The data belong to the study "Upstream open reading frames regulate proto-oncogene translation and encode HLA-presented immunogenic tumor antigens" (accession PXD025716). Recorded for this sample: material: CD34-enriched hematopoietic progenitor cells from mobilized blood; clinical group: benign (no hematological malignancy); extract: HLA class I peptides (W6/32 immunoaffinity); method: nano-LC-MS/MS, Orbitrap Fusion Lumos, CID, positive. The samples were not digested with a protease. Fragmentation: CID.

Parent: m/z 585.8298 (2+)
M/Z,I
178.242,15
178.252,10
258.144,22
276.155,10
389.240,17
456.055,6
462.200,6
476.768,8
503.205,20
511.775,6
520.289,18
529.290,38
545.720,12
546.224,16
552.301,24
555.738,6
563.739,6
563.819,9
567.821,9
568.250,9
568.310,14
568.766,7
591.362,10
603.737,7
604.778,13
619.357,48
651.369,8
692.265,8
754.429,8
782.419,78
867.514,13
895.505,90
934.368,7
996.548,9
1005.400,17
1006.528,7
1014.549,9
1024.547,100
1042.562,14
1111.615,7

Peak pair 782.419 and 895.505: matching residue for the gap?
Delta = 113.086; match: leucine or isoleucine (L/I) (residue mass 113.084).

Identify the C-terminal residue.
Lysine, written K.

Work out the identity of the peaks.
1024.547,b8
895.505,b7
782.419,b6
619.357,b5
552.301,y4
258.144,y2-H2O
520.289,b4
389.240,y3
867.514,a7
276.155,y2
591.362,a5
996.548,y8-H2O
1014.549,y8
651.369,y5
754.429,a6
1006.528,b8-H2O

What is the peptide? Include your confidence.
RTVYVYLEK (high)

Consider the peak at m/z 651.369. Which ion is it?
m/z 651.369 corresponds to y5, i.e. the last 5 residues (VYLEK), charge 1+.

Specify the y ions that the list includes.
y2, y3, y4, y5 and y8.

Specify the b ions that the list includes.
b4, b5, b6, b7 and b8.